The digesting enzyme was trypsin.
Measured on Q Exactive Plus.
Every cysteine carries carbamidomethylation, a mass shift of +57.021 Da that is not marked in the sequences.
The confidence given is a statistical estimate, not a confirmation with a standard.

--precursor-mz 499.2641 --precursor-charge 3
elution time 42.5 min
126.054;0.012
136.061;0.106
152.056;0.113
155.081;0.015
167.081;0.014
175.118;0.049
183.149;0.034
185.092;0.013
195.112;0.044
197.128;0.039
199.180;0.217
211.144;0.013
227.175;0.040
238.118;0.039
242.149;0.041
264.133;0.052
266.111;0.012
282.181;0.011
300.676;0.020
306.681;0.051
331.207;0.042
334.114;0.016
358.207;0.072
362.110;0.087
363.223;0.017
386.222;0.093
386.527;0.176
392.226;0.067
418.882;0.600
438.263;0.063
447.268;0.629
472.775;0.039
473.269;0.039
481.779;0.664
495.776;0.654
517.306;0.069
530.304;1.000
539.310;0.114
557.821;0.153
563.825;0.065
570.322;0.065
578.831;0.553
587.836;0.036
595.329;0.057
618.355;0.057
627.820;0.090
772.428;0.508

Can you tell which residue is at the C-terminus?
R, arginine.

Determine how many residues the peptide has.
Residue count: 14.

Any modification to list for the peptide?
Yes, it is modified: phosphorylation on S6.

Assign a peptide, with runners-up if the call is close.
GALPPS[Phospho]PALPRPSR
Estimated probability: 99%

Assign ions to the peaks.
175.12 y1+
306.68 y5++
363.22 y6++
447.27 y8++
627.82 y11++
418.88 y11+++
242.15 b3+
595.33 y5-NH3+
438.26 y8-H2O++
481.78 y9-H3PO4++
530.30 y10-H3PO4++
578.83 y11-H3PO4++
167.08 int(PS-H2O)
183.15 int(LP-CO)
185.09 int(PS)
195.11 int(PP)
211.14 int(LP)
282.18 int(ALP)
362.11 int(PPS[Phospho])